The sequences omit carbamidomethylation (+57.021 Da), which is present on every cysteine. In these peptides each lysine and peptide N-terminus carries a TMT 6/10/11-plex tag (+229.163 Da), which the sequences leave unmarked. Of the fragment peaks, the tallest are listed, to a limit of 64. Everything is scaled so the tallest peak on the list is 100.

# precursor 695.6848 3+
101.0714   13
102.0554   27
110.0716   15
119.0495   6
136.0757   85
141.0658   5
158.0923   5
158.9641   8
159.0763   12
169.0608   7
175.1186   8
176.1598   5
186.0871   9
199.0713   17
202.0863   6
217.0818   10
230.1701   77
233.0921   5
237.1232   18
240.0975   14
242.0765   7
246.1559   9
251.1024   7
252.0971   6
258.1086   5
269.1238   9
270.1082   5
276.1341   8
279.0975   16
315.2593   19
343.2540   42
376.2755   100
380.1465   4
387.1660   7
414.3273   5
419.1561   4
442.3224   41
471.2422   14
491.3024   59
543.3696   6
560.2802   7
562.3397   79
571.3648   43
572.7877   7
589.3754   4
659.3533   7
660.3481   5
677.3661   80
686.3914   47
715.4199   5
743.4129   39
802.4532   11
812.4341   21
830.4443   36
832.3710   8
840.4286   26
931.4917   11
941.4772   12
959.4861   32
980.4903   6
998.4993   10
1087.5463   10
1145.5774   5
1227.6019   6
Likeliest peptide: IVEN(deam)GSEQGTYDADK (secure)
PTMs: deamidation on N4; Calculated mass: 2084.0315 Da; Explained intensity: 87%; Bonds covered: 14 of 14; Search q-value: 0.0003; Taxon: Mus musculus; Precursor neutral mass: 2084.033 Da; Stretches of unproven order: none
Peaks accounted for: 101.0714 = imm. Q, 102.0554 = imm. E, 136.0757 = imm. Y, 141.0658 = int. GT-H2O, 158.0923 = int. QG-CO, 159.0763 = int. GT, 186.0871 = int. QG, 199.0713 = int. SE-H2O, 217.0818 = int. SE, 230.1701 = intact tag, 240.0975 = int. EQ-H2O, 246.1559 = y(2) 2+, 251.1024 = int. YD-CO, 258.1086 = int. EQ, 279.0975 = int. YD, 315.2593 = a(1), 343.2540 = b(1), 376.2755 = y(1), 380.1465 = int. TYD, 414.3273 = a(2), 442.3224 = b(2), 471.2422 = y(6) 2+, 491.3024 = y(2), 543.3696 = a(3), 562.3397 = y(3), 571.3648 = b(3), 659.3533 = y(4)-H2O, 677.3661 = y(4), 686.3914 = b(4), 715.4199 = a(5), 743.4129 = b(5), 802.4532 = a(6), 812.4341 = b(6)-H2O, 830.4443 = b(6), 840.4286 = y(5), 931.4917 = a(7), 941.4772 = y(6), 959.4861 = b(7), 980.4903 = y(7)-H2O, 998.4993 = y(7), 1087.5463 = b(8), 1227.6019 = b(10)-H2O

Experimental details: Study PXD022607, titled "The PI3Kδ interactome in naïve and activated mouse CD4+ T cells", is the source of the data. The analysed material came from Mus musculus. Conditions of this sample: material: CD4+ T cell blasts; extract: streptavidin affinity purification; mixed: p110δ-AviTag vs control pull-down, unstimulated vs TCR-stimulated. Protein digestion was performed with trypsin. Instrument and fragmentation method: Q Exactive Plus, HCD.